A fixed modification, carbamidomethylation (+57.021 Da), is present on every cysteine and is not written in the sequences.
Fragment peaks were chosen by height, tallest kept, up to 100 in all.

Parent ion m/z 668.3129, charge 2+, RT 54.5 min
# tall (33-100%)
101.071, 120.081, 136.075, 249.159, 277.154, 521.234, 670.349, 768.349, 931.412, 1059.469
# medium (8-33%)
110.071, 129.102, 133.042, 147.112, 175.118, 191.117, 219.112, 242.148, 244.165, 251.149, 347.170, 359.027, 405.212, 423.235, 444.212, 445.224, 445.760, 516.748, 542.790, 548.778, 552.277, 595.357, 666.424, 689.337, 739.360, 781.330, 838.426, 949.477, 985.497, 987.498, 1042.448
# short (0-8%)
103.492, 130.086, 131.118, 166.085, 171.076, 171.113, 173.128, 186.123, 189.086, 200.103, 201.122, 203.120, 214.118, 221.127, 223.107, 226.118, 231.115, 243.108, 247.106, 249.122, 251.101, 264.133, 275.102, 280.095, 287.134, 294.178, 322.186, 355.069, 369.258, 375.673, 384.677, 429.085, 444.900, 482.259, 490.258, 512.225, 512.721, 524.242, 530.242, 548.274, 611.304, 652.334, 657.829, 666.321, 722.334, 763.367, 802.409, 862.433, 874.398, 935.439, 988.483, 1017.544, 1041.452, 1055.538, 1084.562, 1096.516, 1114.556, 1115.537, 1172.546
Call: YLQYTDETFR (prob. 0.99)
Mods: none | Formula: C61H86N14O20 | Theoretical neutral mass: 1334.6143 Da | Precursor error: -2.3 ppm | Share of listed intensity explained: 53% | Bond coverage: 8 of 9 | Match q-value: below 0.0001 | Species: Homo sapiens | Neutral mass: 1334.611 Da | Order taken from the database: T5-D6
Labelled peaks: imm Q = 101.071; imm F = 120.081; imm Y = 136.075; y1 = 175.118; internal TF-CO = 221.127; internal LQ = 242.148; internal TF = 249.122; a2 = 249.159; b2 = 277.154; y2 = 322.186; y6-H2O++ = 375.673; y6++ = 384.677; b3 = 405.212; y3 = 423.235; y8-H2O++ = 521.234; y8++ = 530.242; y4 = 552.277; y6 = 768.349; y7 = 931.412; y8-H2O = 1041.452; y8-NH3 = 1042.448; y8 = 1059.469; y9 = 1172.546

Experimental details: Source species: Homo sapiens. Conditions of this sample: material: tracheal aspirate; clinical group: intubated premature infant with lung injury. Peptides were generated by digestion with trypsin. Mass spectrometer Q Exactive, fragmentation HCD.